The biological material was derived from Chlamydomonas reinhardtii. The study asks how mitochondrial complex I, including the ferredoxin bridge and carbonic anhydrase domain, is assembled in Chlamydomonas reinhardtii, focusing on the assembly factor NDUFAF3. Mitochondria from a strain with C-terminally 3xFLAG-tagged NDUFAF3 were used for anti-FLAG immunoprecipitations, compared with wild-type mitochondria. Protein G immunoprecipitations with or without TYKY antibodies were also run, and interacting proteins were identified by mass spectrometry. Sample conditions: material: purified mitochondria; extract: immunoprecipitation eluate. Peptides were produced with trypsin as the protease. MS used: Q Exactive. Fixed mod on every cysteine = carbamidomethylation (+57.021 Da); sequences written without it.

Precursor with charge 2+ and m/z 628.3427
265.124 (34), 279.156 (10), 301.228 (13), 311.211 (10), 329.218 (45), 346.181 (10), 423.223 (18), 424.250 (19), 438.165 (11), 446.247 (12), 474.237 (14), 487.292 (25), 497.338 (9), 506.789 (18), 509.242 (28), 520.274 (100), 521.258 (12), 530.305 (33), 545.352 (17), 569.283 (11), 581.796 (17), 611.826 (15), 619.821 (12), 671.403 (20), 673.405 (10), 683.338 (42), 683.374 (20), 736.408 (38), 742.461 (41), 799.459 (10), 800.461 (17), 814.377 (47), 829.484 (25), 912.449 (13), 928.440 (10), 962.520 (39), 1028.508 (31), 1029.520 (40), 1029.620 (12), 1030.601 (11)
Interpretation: KVTIMYPFEK
Match probability: 0.99
Chemical formula: C60H94N12O15S; Calculated monoisotopic mass: 1254.6682 Da; Error: +2.1 ppm; Intensity explained: 45%; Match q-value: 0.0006; Protein: NADH:ubiquinone oxidoreductase subunit 8 (CHLRE_12g496750v5, Q6V9B1); Species: Chlamydomonas reinhardtii; Precursor neutral mass: 1254.671 Da; Stretches of unproven order: K1-V2, F8-K10
Fragment assignments: y3 (423.22), y4 (520.27), y5 (683.34), y6 (814.38), y8 (1028.51), b3 (329.22), b6 (736.41), b8-H2O (962.52), precursor-NH3 2+ (619.82), int(TIM) (346.18), int(TIMY) (509.24)